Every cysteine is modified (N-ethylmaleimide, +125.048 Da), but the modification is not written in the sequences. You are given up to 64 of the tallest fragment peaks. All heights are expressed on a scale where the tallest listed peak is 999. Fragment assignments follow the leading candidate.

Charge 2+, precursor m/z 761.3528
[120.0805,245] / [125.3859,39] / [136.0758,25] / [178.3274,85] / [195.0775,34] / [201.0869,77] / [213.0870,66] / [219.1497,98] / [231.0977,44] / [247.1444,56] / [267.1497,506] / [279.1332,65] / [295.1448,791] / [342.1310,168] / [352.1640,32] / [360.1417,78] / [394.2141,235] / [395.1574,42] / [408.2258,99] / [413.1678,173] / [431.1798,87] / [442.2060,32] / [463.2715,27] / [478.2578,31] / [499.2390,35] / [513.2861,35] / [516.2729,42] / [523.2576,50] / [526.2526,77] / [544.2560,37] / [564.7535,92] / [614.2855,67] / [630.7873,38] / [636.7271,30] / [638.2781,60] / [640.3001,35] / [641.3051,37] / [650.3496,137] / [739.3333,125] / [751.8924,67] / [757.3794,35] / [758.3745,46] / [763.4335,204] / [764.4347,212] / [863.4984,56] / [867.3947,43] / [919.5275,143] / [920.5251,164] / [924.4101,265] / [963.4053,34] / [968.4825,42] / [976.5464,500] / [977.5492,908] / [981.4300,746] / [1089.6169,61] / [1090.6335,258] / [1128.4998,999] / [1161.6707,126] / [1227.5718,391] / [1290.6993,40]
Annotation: y4 408.2258, y5 +D 523.2576, y6 +D 638.2781, y7 +T 739.3333, y8 +Q 867.3947, y9 +G 924.4101, y10 +G 981.4300, y11 +F 1128.4998, y11++ 564.7535, y12 +V 1227.5718, y12++ 614.2855, b2 +FF 295.1448, b3 +V 394.2141, a2 267.1497, int. FV-CO 219.1497, int. FV 247.1444, imm(F) 120.0805
Sequence: FFVFGGQTDDGGFK
Match probability: 0.99
Modified residues: none
Elemental formula: C72H96N16O21
Mass error: -1.7 ppm
Share of listed intensity explained: 52%
Residues whose order the peaks leave open: G11-K14

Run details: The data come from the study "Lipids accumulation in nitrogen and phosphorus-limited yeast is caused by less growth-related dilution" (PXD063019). Species in the dataset: Yarrowia lipolytica and Rhodotorula toruloides. Recorded for this sample: strain: IFO0880; material: cells; method: label-free data-dependent acquisition, Orbitrap Fusion Lumos. The proteins had been digested by trypsin. Note that fragmentation was by HCD.